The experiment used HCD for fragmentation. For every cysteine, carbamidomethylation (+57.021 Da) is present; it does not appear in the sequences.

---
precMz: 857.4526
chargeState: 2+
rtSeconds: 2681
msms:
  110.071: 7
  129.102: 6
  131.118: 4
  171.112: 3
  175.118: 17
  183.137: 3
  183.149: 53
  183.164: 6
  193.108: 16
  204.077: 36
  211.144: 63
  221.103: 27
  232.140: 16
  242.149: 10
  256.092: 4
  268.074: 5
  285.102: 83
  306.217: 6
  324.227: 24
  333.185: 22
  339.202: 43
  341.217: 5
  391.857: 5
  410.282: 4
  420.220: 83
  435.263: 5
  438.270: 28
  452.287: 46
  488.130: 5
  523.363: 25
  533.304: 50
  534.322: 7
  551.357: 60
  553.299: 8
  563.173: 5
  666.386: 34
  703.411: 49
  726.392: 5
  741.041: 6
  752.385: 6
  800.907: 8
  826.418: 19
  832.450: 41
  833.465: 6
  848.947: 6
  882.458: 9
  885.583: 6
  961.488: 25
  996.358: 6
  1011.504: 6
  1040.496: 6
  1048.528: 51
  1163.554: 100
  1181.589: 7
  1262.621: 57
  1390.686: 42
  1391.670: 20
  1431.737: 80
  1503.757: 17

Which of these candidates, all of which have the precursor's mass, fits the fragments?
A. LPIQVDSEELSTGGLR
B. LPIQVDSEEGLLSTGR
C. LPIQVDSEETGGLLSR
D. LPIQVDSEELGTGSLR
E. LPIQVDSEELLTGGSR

Answer: B, LPIQVDSEEGLLSTGR.

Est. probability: 0.99
Marked peaks:
| m/z | ion |
|---|---|
| 171.11 | GL internal |
| 175.12 | y1 |
| 183.15 | a2 |
| 211.14 | b2 |
| 232.14 | y2 |
| 242.15 | IQ internal |
| 306.22 | b3-H2O |
| 324.23 | b3 |
| 333.19 | y3 |
| 339.20 | PIQ internal |
| 341.22 | IQV internal |
| 420.22 | y4 |
| 435.26 | b4-NH3 |
| 438.27 | PIQV internal |
| 452.29 | b4 |
| 523.36 | a5 |
| 533.30 | y5 |
| 534.32 | b5-NH3 |
| 551.36 | b5 |
| 553.30 | PIQVD internal |
| 666.39 | b6 |
| 703.41 | y7 |
| 752.39 | y14^2 |
| 800.91 | y15^2 |
| 832.45 | y8 |
| 848.95 | prec-NH3^2 |
| 882.46 | b8 |
| 961.49 | y9 |
| 1011.50 | b9 |
| 1048.53 | y10 |
| 1163.55 | y11 |
| 1181.59 | b11 |
| 1262.62 | y12 |
| 1390.69 | y13 |
| 1503.76 | y14 |